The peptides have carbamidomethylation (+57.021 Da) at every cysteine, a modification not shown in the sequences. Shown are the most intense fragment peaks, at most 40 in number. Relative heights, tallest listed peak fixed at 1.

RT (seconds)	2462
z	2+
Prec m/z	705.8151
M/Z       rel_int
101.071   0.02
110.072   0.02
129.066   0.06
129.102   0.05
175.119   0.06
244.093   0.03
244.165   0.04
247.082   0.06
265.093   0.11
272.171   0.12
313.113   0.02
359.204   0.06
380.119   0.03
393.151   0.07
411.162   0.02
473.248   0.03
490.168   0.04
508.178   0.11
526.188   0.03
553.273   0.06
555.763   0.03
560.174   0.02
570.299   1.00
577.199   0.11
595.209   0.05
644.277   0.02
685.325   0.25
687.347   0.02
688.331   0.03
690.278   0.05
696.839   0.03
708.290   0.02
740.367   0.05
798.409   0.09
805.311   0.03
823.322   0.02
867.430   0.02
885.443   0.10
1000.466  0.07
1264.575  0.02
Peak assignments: 101.071 (imm. Q), 110.072 (imm. H), 175.119 (y1), 244.093 (int QD), 265.093 (b2-H2O), 272.171 (y2), 359.204 (y3), 393.151 (b3-H2O), 411.162 (b3), 473.248 (y4), 508.178 (b4-H2O), 526.188 (b4), 553.273 (y5-NH3), 555.763 (y10-H2O^2), 570.299 (y5), 595.209 (b5-H2O), 685.325 (y6), 708.290 (b6-H2O), 798.409 (y7), 823.322 (b7-H2O), 867.430 (y8-H2O), 885.443 (y8), 1000.466 (y9)
Putative peptide: EH[Oxidation]QDSLDPNSPR (0.75)

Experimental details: The sample was taken from Mus musculus. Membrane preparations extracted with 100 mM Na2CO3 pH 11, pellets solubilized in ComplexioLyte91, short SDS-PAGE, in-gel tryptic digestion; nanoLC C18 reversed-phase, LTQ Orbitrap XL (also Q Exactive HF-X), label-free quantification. Cleaved with trypsin.